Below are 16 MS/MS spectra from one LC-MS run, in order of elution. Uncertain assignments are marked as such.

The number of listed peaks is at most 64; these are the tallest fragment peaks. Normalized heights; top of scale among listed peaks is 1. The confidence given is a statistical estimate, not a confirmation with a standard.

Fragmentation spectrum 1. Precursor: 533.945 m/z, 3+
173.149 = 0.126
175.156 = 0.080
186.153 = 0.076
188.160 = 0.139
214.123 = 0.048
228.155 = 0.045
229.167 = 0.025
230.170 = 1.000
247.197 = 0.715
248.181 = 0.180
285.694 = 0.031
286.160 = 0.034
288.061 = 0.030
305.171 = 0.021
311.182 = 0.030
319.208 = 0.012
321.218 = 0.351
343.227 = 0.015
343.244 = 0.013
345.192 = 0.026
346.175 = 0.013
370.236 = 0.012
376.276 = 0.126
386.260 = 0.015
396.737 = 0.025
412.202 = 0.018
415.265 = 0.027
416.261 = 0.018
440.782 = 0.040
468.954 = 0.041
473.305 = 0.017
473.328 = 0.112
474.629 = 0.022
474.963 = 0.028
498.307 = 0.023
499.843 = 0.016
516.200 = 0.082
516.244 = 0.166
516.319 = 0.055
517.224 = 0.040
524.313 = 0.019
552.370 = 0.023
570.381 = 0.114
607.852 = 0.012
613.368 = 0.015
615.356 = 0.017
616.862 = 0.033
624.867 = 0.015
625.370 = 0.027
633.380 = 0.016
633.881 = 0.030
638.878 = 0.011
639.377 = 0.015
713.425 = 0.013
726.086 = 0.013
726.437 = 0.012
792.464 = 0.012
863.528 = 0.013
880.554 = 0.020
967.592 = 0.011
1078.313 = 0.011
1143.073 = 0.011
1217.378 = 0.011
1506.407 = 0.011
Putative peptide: (+229.16)-S(+79.97)RS(+79.97)PGRPPK(+229.16) (90%)
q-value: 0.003
Species: Homo sapiens
Interpreted peaks: 376.28 y1 | 473.33 y2 | 570.38 y3 | 285.69 y3 2+ | 880.55 y6 | 440.78 y6 2+ | 552.37 y3-H2O | 863.53 y6-NH3 | 230.17 cleaved tag

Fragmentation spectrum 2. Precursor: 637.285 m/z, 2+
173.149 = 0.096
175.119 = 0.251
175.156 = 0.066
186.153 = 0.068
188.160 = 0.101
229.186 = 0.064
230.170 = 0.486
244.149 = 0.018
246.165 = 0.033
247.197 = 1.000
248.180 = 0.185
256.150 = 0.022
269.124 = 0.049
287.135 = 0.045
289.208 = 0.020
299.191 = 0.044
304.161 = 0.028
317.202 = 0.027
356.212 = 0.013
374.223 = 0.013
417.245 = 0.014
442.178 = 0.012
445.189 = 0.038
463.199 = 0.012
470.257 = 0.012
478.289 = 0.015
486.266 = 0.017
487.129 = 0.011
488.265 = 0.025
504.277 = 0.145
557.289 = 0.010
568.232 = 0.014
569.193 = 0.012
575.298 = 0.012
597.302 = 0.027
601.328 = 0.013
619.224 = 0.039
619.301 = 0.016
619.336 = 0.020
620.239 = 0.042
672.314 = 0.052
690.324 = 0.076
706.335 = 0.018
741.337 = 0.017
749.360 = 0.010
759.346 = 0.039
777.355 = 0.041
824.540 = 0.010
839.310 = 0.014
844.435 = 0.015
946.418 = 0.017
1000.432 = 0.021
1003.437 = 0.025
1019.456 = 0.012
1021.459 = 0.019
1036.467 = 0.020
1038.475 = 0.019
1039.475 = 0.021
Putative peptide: (+229.16)-SGNS(+79.97)DSIER (60%) / (+229.16)-S(+79.97)GNSDSIER (30%) / (+229.16)-SGNSDS(+79.97)IER (5%)
These differ only in where the modification sits.
Species: Homo sapiens
Interpreted peaks (best match): 175.12 y1 | 304.16 y2 | 417.25 y3 | 504.28 y4 | 619.30 y5 | 317.20 b1 | 374.22 b2 | 488.27 b3 | 287.14 y2-NH3 | 486.27 y4-H2O | 356.21 b2-H2O | 470.26 b3-H2O | 557.29 b4-H3PO4 | 672.31 b5-H3PO4 | 759.35 b6-H3PO4 | 839.31 b6-H2O | 289.21 a1 | 445.19 DSIE internal | 230.17 cleaved tag

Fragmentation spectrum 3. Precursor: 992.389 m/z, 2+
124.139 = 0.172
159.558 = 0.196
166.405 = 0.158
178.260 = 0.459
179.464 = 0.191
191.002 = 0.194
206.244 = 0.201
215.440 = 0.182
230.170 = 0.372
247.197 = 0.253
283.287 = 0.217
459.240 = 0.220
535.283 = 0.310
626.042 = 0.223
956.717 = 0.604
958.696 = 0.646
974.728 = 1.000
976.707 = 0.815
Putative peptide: (+229.16)-GGDDY(+79.97)SEDEGDSSVSR (40%) / (+229.16)-GGDDYS(+79.97)EDEGDSSVSR (20%)
These differ only in where the modification sits.
Interpreted peaks (best match): 535.28 y5 | 459.24 b3 | 230.17 cleaved tag

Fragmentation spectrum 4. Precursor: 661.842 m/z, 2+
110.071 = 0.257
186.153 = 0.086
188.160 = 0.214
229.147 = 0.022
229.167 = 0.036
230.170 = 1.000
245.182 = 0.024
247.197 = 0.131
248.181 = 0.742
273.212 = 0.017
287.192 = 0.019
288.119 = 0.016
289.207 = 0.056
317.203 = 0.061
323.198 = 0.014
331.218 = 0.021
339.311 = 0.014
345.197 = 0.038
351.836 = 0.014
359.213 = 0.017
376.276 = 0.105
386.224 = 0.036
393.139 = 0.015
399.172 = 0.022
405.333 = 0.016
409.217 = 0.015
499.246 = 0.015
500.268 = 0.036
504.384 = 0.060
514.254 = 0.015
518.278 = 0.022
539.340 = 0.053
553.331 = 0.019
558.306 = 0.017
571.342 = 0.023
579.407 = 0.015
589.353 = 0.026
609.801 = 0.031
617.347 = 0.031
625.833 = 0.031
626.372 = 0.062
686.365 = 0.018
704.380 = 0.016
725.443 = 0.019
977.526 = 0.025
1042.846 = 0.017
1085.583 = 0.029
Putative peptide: (+229.16)-SS(+79.97)NVSYK(+229.16) (55%) / (+229.16)-SSNVS(+79.97)YK(+229.16) (25%)
These differ only in where the modification sits.
Species: Homo sapiens
Interpreted peaks (best match): 376.28 y1 | 539.34 y2 | 626.37 y3 | 725.44 y4 | 317.20 b1 | 386.22 b2-H3PO4 | 500.27 b3-H3PO4 | 686.37 b5-H3PO4 | 289.21 a1 | 230.17 cleaved tag

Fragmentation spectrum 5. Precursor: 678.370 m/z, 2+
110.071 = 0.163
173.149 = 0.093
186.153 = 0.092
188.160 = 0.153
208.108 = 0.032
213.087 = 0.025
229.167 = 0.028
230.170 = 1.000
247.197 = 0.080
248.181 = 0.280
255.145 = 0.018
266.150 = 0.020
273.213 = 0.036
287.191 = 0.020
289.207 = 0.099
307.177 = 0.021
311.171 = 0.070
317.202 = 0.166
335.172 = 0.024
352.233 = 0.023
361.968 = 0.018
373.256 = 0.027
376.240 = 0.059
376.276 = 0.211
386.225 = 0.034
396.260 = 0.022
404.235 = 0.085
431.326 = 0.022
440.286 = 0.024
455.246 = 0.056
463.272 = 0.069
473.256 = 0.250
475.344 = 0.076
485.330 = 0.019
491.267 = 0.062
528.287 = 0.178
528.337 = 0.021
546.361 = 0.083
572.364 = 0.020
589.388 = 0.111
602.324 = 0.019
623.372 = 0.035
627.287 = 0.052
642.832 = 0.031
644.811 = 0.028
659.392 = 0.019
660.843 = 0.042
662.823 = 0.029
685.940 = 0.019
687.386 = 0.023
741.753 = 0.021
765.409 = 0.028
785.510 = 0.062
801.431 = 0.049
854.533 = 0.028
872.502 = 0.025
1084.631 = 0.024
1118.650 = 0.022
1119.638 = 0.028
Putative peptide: (+229.16)-SSS(+79.97)PVNVK(+229.16) (99%)
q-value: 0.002
Species: Homo sapiens
Interpreted peaks: 376.28 y1 | 475.34 y2 | 589.39 y3 | 785.51 y5 | 317.20 b1 | 404.24 b2 | 572.36 y3-NH3 | 854.53 y6-H3PO4 | 386.23 b2-H2O | 473.26 b3-H3PO4 | 289.21 a1 | 376.24 a2 | 311.17 PVN internal | 230.17 cleaved tag

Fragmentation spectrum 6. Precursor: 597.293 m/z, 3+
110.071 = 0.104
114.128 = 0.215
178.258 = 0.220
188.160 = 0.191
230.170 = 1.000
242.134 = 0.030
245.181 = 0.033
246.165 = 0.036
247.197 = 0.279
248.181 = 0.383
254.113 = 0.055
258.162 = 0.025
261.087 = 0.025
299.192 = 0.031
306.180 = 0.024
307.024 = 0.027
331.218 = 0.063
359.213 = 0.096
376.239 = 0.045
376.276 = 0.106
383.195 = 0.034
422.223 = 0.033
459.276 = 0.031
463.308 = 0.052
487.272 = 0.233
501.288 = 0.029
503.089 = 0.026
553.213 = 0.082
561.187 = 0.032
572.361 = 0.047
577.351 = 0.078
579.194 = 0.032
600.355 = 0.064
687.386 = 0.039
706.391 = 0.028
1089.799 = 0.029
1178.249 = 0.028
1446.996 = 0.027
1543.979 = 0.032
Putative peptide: (+229.16)-EQLSTS(+79.97)EENSK(+229.16) (50%) / (+229.16)-EQLST(+79.97)SEENSK(+229.16) (45%)
These differ only in where the modification sits.
Species: Bos taurus
Interpreted peaks (best match): 376.28 y1 | 463.31 y2 | 577.35 y3 | 706.39 y4 | 359.21 b1 | 487.27 b2 | 600.36 b3 | 687.39 b4 | 331.22 a1 | 459.28 a2 | 572.36 a3 | 230.17 cleaved tag

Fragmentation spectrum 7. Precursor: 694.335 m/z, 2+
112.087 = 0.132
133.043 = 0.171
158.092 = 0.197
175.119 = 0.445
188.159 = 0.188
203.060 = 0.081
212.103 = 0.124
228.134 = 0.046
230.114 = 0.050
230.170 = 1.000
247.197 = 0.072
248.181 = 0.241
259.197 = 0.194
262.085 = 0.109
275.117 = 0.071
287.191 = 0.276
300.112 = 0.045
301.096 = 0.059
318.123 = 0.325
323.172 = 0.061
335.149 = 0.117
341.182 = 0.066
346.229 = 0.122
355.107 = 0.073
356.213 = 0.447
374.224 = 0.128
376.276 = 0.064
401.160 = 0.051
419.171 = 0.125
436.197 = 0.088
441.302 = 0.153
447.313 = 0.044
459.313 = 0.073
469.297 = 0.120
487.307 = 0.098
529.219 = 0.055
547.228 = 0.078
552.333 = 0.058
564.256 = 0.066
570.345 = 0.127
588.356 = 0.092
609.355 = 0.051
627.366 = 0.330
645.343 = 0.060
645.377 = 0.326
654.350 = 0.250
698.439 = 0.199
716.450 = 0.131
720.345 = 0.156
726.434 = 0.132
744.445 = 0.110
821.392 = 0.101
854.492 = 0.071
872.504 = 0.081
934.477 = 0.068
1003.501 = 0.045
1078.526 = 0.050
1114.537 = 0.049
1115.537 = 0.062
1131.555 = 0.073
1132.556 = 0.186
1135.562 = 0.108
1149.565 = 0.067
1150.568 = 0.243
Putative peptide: (+229.16)-GS(+79.97)LTGVQTC(+57.02)R (90%) / (+229.16)-GSLT(+79.97)GVQTC(+57.02)R (5%)
These differ only in where the modification sits.
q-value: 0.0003
Species: Homo sapiens
Interpreted peaks (best match): 175.12 y1 | 335.15 y2 | 436.20 y3 | 564.26 y4 | 720.35 y6 | 821.39 y7 | 934.48 y8 | 287.19 b1 | 158.09 y1-NH3 | 318.12 y2-NH3 | 419.17 y3-NH3 | 547.23 y4-NH3 | 1003.50 y9-H3PO4 | 356.21 b2-H3PO4 | 469.30 b3-H3PO4 | 570.35 b4-H3PO4 | 627.37 b5-H3PO4 | 726.43 b6-H3PO4 | 854.49 b7-H3PO4 | 259.20 a1 | 645.34 precursor-H3PO4 2+ | 112.09 immonium R-NH3 | 133.04 immonium C(cam) | 230.17 cleaved tag

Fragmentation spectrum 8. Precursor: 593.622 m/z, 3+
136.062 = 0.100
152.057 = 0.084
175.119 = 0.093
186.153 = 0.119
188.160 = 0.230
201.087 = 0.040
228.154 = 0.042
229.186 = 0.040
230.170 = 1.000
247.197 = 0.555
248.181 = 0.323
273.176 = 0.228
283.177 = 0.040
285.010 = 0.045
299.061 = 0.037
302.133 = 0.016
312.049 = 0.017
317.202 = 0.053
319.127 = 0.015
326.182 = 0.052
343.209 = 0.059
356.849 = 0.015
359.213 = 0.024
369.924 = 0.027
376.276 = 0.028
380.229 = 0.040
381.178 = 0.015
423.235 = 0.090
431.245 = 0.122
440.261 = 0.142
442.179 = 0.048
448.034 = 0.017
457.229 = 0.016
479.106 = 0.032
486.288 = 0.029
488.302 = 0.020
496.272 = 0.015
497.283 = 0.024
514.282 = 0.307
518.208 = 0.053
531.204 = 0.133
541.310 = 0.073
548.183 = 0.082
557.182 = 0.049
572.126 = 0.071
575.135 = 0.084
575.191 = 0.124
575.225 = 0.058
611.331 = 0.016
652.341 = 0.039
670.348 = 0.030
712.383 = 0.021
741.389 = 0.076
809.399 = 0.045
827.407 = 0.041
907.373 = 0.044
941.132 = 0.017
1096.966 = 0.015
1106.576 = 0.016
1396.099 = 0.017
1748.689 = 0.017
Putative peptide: (+229.16)-SNT(+79.97)PESIAETPPAR (95%)
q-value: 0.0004
Species: Homo sapiens
Interpreted peaks: 175.12 y1 | 343.21 y3 | 440.26 y4 | 541.31 y5 | 670.35 y6 | 741.39 y7 | 317.20 b1 | 431.25 b2 | 326.18 y3-NH3 | 423.24 y4-NH3 | 652.34 y6-H2O | 514.28 b3-H3PO4 | 611.33 b4-H3PO4 | 827.41 b6-H3PO4 | 907.37 b6-H2O | 302.13 AET internal | 230.17 cleaved tag

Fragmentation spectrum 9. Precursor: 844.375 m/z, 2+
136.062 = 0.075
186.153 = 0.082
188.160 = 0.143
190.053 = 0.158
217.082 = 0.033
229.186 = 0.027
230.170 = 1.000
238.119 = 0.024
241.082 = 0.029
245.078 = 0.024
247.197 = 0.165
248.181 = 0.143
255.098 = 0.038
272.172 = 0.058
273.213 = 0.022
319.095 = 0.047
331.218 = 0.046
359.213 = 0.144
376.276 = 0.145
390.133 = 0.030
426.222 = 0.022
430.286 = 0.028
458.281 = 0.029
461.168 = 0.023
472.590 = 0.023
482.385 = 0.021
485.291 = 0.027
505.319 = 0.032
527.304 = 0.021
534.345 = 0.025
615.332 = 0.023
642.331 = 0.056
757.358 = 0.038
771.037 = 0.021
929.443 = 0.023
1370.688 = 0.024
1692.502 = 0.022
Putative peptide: (+42.01)-M(+15.99)EAAGS(+79.97)PAATETGK(+229.16) (60%) / (+42.01)-M(+15.99)EAAGSPAAT(+79.97)ETGK(+229.16) (25%)
These differ only in where the modification sits.
Species: Homo sapiens
Interpreted peaks (best match): 376.28 y1 | 534.35 y3 | 190.05 b1 | 319.10 b2 | 390.13 b3 | 461.17 b4 | 255.10 b2-CH4SO | 230.17 cleaved tag

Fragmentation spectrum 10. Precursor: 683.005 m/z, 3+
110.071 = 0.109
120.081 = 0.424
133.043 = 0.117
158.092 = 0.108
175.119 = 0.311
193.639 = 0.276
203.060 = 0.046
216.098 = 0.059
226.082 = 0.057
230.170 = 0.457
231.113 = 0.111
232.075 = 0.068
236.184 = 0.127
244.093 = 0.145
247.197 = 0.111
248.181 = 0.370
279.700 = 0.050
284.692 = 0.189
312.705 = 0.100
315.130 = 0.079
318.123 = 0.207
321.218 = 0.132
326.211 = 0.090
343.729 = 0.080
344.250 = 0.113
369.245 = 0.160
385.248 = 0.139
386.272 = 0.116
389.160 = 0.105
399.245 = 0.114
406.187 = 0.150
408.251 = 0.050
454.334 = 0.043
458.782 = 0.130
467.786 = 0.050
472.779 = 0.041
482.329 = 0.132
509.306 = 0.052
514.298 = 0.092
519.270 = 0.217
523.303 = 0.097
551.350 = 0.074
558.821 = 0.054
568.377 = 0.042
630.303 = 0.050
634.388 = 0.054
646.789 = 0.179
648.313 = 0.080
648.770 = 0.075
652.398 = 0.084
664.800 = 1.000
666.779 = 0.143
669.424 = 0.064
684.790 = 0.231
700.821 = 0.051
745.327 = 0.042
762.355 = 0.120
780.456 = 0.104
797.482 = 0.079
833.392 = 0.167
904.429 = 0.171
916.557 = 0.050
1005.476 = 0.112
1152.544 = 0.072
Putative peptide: (+229.16)-RLS(+79.97)TQFTAANELAC(+57.02)R (98%)
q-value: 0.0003
Species: Homo sapiens
Interpreted peaks: 175.12 y1 | 406.19 y3 | 519.27 y4 | 648.31 y5 | 762.36 y6 | 833.39 y7 | 904.43 y8 | 1005.48 y9 | 1152.54 y10 | 386.27 b1 | 193.64 b1 2+ | 158.09 y1-NH3 | 318.12 y2-NH3 | 389.16 y3-NH3 | 630.30 y5-H2O | 745.33 y6-NH3 | 482.33 b2-NH3 | 568.38 b3-H3PO4 | 284.69 b3-H3PO4 2+ | 669.42 b4-H3PO4 | 797.48 b5-H3PO4 | 399.25 b5-H3PO4 2+ | 472.78 b6-H3PO4 2+ | 523.30 b7-H3PO4 2+ | 558.82 b8-H3PO4 2+ | 216.10 NE-CO internal | 226.08 NE-H2O internal | 232.08 AC(+57.02) internal | 244.09 NE internal | 315.13 ANE internal | 120.08 immonium F | 133.04 immonium C(cam) | 230.17 cleaved tag

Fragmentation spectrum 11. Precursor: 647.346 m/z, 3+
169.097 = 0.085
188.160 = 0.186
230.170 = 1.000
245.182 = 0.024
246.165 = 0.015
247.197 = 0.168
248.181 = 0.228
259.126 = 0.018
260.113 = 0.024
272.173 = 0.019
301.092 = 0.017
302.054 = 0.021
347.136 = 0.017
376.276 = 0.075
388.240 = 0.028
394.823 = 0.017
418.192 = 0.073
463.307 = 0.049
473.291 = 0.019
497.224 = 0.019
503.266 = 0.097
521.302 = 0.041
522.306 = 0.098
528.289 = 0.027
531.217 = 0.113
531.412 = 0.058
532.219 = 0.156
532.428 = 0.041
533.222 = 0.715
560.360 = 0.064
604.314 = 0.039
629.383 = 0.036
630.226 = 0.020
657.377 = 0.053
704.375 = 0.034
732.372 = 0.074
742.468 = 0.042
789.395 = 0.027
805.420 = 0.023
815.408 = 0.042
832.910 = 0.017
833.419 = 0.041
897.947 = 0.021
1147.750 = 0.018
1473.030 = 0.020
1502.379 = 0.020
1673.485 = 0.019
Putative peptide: (+229.16)-GTDTQTPAVLS(+79.97)PSK(+229.16) (90%)
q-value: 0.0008
Species: Homo sapiens
Interpreted peaks: 376.28 y1 | 463.31 y2 | 560.36 y3 | 388.24 b2 | 503.27 b3 | 604.31 b4 | 732.37 b5 | 833.42 b6 | 272.17 y3-NH3 2+ | 629.38 y4-H3PO4 | 742.47 y5-H3PO4 | 815.41 b6-H2O | 704.38 a5 | 805.42 a6 | 230.17 cleaved tag

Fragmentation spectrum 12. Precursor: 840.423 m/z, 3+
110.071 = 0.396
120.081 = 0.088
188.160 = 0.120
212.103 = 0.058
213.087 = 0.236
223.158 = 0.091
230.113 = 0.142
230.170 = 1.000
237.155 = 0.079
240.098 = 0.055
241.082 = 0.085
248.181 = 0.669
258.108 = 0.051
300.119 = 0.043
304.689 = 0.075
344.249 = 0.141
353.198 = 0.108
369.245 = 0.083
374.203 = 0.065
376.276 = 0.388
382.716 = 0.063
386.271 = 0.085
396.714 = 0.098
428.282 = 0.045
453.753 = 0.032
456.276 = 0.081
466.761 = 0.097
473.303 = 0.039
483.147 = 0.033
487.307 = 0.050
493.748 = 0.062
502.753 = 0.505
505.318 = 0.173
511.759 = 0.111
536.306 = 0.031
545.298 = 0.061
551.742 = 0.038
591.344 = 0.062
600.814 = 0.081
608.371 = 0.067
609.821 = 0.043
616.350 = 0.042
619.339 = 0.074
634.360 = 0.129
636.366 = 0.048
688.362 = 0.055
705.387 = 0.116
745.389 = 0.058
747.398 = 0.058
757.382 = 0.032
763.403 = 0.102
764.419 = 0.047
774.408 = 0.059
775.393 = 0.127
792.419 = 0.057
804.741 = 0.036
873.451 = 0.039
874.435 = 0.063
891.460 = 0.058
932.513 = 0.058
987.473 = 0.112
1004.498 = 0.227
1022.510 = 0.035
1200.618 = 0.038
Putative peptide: (+229.16)-RSYS(+79.97)SPDITQAIQEEEK(+229.16) (85%) / (+229.16)-RSYSS(+79.97)PDITQAIQEEEK(+229.16) (10%)
These differ only in where the modification sits.
Species: Homo sapiens
Interpreted peaks (best match): 376.28 y1 | 505.32 y2 | 634.36 y3 | 763.40 y4 | 891.46 y5 | 386.27 b1 | 473.30 b2 | 237.16 b2 2+ | 636.37 b3 | 551.74 b7 2+ | 487.31 y2-H2O | 616.35 y3-H2O | 745.39 y4-H2O | 873.45 y5-H2O | 874.44 y5-NH3 | 456.28 b2-NH3 | 619.34 b3-NH3 | 705.39 b4-H3PO4 | 353.20 b4-H3PO4 2+ | 792.42 b5-H3PO4 | 396.71 b5-H3PO4 2+ | 1004.50 b7-H3PO4 | 502.75 b7-H3PO4 2+ | 609.82 b9-H3PO4 2+ | 608.37 a3 | 300.12 SPD internal | 230.17 cleaved tag

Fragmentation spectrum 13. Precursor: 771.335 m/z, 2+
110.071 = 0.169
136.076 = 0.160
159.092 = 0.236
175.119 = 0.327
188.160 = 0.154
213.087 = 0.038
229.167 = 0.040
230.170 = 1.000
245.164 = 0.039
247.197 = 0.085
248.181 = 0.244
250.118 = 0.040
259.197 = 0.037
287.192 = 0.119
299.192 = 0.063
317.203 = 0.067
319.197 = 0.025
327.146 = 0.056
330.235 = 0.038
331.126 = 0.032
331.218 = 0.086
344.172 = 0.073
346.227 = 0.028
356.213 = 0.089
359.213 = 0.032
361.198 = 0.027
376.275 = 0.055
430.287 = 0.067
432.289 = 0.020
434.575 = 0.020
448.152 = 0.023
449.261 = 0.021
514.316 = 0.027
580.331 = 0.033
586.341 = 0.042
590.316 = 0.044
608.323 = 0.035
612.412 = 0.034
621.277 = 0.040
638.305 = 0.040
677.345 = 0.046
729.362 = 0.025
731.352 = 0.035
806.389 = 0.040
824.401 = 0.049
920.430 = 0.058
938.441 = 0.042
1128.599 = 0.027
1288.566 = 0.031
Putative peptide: (+229.16)-GSFSS(+79.97)ENYWR (60%) / (+229.16)-GS(+79.97)FSSENYWR (30%) / (+229.16)-GSFS(+79.97)SENYWR (10%)
These differ only in where the modification sits.
Species: Homo sapiens
Interpreted peaks (best match): 175.12 y1 | 361.20 y2 | 638.31 y4 | 287.19 b1 | 608.32 b4 | 344.17 y2-NH3 | 621.28 y4-NH3 | 356.21 b2-H2O | 590.32 b4-H2O | 677.35 b5-H3PO4 | 806.39 b6-H3PO4 | 920.43 b7-H3PO4 | 259.20 a1 | 346.23 a2 | 580.33 a4 | 136.08 immonium Y | 159.09 immonium W | 230.17 cleaved tag

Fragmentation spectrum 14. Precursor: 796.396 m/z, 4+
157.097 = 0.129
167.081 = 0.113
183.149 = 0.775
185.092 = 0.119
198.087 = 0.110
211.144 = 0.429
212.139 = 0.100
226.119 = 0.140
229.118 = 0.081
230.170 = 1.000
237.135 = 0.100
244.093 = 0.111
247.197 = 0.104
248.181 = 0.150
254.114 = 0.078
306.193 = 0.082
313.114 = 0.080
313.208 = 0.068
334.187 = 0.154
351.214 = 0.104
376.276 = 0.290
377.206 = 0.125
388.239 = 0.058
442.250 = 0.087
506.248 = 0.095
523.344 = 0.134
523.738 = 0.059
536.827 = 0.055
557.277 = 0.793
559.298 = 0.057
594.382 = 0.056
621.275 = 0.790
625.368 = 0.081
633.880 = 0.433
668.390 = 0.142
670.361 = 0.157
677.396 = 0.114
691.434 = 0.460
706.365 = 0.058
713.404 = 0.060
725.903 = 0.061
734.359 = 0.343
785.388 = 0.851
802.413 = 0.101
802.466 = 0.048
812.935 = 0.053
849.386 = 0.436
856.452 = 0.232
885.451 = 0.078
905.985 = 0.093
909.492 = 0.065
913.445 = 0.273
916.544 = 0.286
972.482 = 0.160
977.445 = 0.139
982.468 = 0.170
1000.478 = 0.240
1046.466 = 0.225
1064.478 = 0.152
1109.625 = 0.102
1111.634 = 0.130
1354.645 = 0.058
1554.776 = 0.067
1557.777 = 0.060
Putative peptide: (+229.16)-M(+15.99)EDLDQSPLVSSSDS(+79.97)PPRPQPAFK(+229.16) (95%)
Species: Homo sapiens
Interpreted peaks: 376.28 y1 | 523.34 y2 | 594.38 y3 | 691.43 y4 | 916.54 y6 | 536.83 y7 2+ | 633.88 y9 2+ | 377.21 b1 | 506.25 b2 | 621.28 b3 | 734.36 b4 | 849.39 b5 | 977.45 b6 | 1064.48 b7 | 802.47 y5-NH3 | 625.37 y9-NH3 2+ | 668.39 y10-H3PO4 2+ | 725.90 y11-H3PO4 2+ | 812.94 y13-H3PO4 2+ | 856.45 y14-H3PO4 2+ | 905.99 y15-H3PO4 2+ | 442.25 b2-CH4SO | 557.28 b3-CH4SO | 670.36 b4-CH4SO | 785.39 b5-CH4SO | 913.45 b6-CH4SO | 1000.48 b7-CH4SO | 1046.47 b7-H2O | 706.37 a4 | 351.21 PPR internal | 230.17 cleaved tag

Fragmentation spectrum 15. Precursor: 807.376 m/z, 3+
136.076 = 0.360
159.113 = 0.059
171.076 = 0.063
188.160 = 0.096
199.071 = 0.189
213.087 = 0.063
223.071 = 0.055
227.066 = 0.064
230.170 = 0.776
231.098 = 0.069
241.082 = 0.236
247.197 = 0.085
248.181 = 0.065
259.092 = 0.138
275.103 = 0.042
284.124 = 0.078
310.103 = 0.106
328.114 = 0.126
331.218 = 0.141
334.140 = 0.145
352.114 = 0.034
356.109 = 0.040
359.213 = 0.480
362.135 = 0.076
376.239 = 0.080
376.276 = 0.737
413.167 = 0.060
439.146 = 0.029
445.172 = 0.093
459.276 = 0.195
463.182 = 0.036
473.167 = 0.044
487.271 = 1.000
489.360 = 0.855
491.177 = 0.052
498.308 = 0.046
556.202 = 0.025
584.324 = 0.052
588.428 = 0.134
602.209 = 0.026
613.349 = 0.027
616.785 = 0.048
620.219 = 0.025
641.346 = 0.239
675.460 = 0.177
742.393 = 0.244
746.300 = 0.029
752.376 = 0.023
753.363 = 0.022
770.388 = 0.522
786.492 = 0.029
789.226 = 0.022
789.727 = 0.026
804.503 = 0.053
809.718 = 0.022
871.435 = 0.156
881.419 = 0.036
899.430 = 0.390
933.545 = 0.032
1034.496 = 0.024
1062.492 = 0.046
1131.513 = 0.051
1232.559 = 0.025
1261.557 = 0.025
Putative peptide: (+229.16)-EQPGEEYS(+79.97)EEEESVLK(+229.16) (99%)
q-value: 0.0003
Species: Homo sapiens
Interpreted peaks: 376.28 y1 | 489.36 y2 | 588.43 y3 | 675.46 y4 | 804.50 y5 | 933.55 y6 | 359.21 b1 | 487.27 b2 | 584.32 b3 | 641.35 b4 | 770.39 b5 | 899.43 b6 | 1062.49 b7 | 786.49 y5-H2O | 752.38 b5-H2O | 753.36 b5-NH3 | 881.42 b6-H2O | 1131.51 b8-H3PO4 | 331.22 a1 | 459.28 a2 | 613.35 a4 | 742.39 a5 | 871.44 a6 | 1034.50 a7 | 231.10 EE-CO internal | 241.08 EE-H2O internal | 259.09 EE internal | 284.12 PGE internal | 413.17 PGEE internal | 136.08 immonium Y | 230.17 cleaved tag

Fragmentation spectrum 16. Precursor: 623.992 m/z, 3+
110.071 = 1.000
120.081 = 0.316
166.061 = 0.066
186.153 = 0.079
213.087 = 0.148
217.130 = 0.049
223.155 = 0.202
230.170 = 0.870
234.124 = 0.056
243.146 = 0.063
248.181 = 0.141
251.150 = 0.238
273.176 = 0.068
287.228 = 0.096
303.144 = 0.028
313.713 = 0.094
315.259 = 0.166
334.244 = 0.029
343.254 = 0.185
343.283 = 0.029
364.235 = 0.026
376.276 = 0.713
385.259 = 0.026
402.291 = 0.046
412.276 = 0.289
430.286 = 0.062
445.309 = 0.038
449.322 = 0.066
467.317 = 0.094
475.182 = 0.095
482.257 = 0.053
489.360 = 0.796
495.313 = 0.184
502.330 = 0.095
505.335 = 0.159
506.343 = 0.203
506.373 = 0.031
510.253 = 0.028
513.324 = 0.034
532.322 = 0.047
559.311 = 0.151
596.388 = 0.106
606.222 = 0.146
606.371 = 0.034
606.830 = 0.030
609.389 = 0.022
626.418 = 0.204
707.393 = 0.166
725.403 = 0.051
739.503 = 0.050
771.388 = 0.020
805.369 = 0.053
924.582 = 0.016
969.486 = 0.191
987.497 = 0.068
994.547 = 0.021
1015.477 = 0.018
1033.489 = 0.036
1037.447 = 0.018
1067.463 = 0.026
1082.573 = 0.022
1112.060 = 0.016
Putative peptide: (+229.16)-IS(+79.97)M(+15.99)PDFDLHLK(+229.16) (99%)
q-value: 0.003
Species: Homo sapiens
Interpreted peaks: 376.28 y1 | 489.36 y2 | 626.42 y3 | 313.71 y3 2+ | 739.50 y4 | 343.25 b1 | 510.25 b2 | 609.39 y3-NH3 | 412.28 b2-H3PO4 | 559.31 b3-H3PO4 | 771.39 b5-H3PO4 | 805.37 b5-CH4SO | 1033.49 b7-H3PO4 | 1067.46 b7-CH4SO | 315.26 a1 | 482.26 a2 | 213.09 PD internal | 223.16 LH-CO internal | 251.15 LH internal | 364.24 LHL internal | 475.18 PDFD internal | 110.07 immonium H | 120.08 immonium F | 230.17 cleaved tag

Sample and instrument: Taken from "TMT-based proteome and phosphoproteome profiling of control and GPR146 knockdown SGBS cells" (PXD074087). The material is from Homo sapiens. The digest was prepared with trypsin. How were the spectra acquired? On Orbitrap Fusion Lumos, using HCD.